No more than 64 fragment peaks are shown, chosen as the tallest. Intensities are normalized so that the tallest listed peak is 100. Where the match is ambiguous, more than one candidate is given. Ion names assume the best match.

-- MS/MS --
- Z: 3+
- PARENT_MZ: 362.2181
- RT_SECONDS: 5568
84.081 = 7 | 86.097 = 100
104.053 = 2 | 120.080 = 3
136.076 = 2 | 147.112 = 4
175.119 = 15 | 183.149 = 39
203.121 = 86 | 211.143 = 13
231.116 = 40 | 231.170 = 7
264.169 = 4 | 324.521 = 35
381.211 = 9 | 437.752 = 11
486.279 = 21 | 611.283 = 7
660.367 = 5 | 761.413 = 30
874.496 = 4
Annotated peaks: 84.081 (Imm-K-NH3) | 86.097 (Imm-L/I) | 147.112 (y1) | 183.149 (a2) | 211.143 (b2) | 264.169 (y4-H2O++) | 324.521 (y8+++) | 381.211 (y6++) | 437.752 (y7++) | 486.279 (y8++) | 660.367 (y5) | 761.413 (y6) | 874.496 (y7)
Ranked matches: {"LPLTDELRK": "very high"}
Molecular formula: C48H85N13O15
Calculated mass: 1083.6288 Da
Precursor error: +3.4 ppm
Share of listed intensity explained: 63%
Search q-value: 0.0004
Protein: Dual-action ribosomal maturation protein DarP (darP, Q88PA9)
Location: 43-51
Protein's organism: Pseudomonas putida
Order taken from the database: D5-R8

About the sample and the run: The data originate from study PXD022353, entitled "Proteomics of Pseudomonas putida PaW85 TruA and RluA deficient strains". This sample is of Pseudomonas putida KT2440 origin. Conditions of this sample: strain: PaW85 (KT2440 isogenic); material: whole cells; genotype: rluA deletion; medium: M9 glucose + casamino acids; time: mid-log phase. The digest was prepared with trypsin. Run on LTQ Orbitrap XL.